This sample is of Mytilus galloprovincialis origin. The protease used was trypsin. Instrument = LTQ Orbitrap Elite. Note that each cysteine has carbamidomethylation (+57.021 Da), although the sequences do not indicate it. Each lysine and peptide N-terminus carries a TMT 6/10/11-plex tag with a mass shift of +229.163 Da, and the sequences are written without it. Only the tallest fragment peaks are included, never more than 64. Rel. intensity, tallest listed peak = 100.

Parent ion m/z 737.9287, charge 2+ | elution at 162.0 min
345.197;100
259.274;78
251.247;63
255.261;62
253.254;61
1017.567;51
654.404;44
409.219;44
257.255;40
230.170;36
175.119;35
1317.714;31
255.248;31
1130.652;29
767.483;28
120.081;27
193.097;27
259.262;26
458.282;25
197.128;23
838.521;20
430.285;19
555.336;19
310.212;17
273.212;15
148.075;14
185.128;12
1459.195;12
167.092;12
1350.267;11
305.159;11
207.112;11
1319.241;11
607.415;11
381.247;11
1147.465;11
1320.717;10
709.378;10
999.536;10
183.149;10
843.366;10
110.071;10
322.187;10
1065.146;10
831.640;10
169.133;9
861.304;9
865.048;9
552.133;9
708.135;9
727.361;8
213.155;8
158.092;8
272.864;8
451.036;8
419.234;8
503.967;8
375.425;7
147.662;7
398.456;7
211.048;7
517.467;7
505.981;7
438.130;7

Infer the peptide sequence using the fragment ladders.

The 2+ precursor ion, m/z 737.9287, has neutral mass 1473.843 Da.

y series (read from the C-terminus; start 19.018, water plus a proton):
y1 175.119: +156.101 = R
y2 322.187: +147.068 = F
y3 409.219: +87.032 = S
y 1017.567: +608.348 = an unread stretch
y 1130.652: +113.085 = L/I
MH+ - last y ion: 344.20 = D with the terminal +229.16

b ladder (N-terminus first), start = proton (1.007):
b1 345.197: +344.190 = D with the terminal +229.16
b2 458.282: +113.085 = L/I
b3 555.336: +97.054 = P
b4 654.404: +99.068 = V
b5 767.483: +113.079 = L/I
b6 838.521: +71.038 = A

From b 838.521, y 409.219 and the neutral mass: 228.12 = a gap (could be D + L/I, or E + V, in either order)

Combined: DLPVLA{228.12}SFR. These steps give only the mass of each gap. L = Leu or Ile.

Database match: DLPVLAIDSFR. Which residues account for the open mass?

- ID: calculated 228.111, observed 228.12
The whole peptide comes to 1473.839 Da, against 1473.843 measured.

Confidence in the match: high, 99%
Ions assigned: 345.197 is b1; 1017.567 is y9; 654.404 is b4; 409.219 is y3; 230.170 is whole tag; 175.119 is y1; 1130.652 is y10; 767.483 is b5; 120.081 is immonium F; 458.282 is b2; 838.521 is b6; 430.285 is a2; 555.336 is b3; 310.212 is internal LPV; 305.159 is y2-NH3; 381.247 is internal PVLA; 322.187 is y2; 158.092 is y1-NH3